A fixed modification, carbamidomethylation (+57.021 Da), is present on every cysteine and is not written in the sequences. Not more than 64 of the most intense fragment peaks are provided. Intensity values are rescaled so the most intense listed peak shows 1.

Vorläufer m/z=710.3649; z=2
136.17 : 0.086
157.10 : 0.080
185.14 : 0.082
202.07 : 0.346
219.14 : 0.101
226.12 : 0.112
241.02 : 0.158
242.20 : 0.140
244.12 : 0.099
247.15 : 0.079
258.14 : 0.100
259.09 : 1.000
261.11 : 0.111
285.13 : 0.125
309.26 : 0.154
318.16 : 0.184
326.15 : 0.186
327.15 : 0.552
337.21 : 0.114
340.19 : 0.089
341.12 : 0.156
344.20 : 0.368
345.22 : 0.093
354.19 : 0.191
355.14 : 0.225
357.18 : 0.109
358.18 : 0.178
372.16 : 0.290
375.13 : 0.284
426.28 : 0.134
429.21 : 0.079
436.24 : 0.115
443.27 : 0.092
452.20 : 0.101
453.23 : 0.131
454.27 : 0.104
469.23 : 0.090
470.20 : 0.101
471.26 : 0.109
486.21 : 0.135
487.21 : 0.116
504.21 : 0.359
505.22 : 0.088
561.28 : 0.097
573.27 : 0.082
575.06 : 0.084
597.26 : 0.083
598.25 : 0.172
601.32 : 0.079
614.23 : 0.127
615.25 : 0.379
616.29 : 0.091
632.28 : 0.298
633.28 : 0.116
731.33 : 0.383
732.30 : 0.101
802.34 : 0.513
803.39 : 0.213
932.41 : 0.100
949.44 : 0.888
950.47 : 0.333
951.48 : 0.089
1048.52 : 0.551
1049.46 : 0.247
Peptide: SNGLVFAVQENNK 0.99
Modifications: none | Calculated mass: 1418.7154 Da | Precursor mass error: -0.1 ppm | Intensity explained: 69% | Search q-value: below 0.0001 | Protein's organism: Trichodesmium erythraeum | Stretches of unproven order: S1-N2, N12-K13
Annotation: 259.09 -> b3; 949.44 -> y8; 1048.52 -> y9; 802.34 -> y7; 731.33 -> y6; 615.25 -> y5-NH3; 344.20 -> a4; 504.21 -> y4; 202.07 -> b2; 950.47 -> y8 13C; 632.28 -> y5; 372.16 -> b4; 375.13 -> y3; 1049.46 -> y9 13C; 355.14 -> b4-NH3; 803.39 -> y7 13C; 354.19 -> b4-H2O; 358.18 -> y3-NH3; 241.02 -> b3-H2O; 486.21 -> y4-H2O; 453.23 -> b5-H2O; 614.23 -> y5-H2O; 633.28 -> y5 13C; 261.11 -> y2; 471.26 -> b5; 357.18 -> y3-H2O; 732.30 -> y6 13C; 932.41 -> y8-NH3; 244.12 -> y2-NH3; 443.27 -> a5; 616.29 -> y5-NH3 13C; 505.22 -> y4 13C; 601.32 -> b6-NH3

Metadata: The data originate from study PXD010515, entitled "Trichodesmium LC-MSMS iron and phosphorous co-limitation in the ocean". Species of origin: Trichodesmium erythraeum IMS101. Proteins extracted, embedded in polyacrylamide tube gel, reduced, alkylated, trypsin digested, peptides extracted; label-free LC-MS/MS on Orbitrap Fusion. Sample details: strain: IMS101. Digestion enzyme: trypsin. Run on Orbitrap Fusion. Expect fragment mass errors of up to 0.5 m/z.